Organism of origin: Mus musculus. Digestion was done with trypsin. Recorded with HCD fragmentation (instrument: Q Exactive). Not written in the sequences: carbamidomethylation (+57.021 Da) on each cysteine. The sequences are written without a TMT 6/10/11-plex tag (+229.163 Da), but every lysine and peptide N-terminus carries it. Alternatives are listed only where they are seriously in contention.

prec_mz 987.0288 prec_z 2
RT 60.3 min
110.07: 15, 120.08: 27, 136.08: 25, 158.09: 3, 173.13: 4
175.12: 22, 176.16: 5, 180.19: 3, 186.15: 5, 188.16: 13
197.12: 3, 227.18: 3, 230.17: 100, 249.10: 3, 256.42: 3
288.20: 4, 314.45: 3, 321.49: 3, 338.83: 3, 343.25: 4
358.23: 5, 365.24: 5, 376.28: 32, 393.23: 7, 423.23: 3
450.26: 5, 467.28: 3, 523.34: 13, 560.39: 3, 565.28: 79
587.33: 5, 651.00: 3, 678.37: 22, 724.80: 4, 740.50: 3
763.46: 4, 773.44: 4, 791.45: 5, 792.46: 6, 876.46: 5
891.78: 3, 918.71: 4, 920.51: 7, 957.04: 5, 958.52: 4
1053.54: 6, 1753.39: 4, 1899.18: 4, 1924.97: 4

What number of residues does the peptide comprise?
Residues: 12.

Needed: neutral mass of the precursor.
Taking the proton mass 1.00728 off the m/z and then multiplying by 2 gives 1972.043 Da.

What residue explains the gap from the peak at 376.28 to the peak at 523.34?
For a gap of 147.06, the match is phenylalanine (F), with residue mass 147.07.

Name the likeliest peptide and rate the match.
YGDIIFDFSYFK [99%]

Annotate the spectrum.
120.08 → Imm-F
136.08 → Imm-Y
227.18 → int(II)
230.17 → intact tag
365.24 → a1
376.28 → y1
393.23 → b1
450.26 → b2
523.34 → y2
565.28 → b3
678.37 → b4
773.44 → y4
791.45 → b5
920.51 → y5
1053.54 → b7

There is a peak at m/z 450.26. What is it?
Identity of m/z 450.26: b2 - the first 2 residues (YG), charge 1+.

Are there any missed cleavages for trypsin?
The peptide contains none.

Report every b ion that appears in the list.
b1, b2, b3, b4, b5 and b7.

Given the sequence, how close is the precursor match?
The calculated m/z equals 987.0267; accordingly, the error equals +2.2 ppm.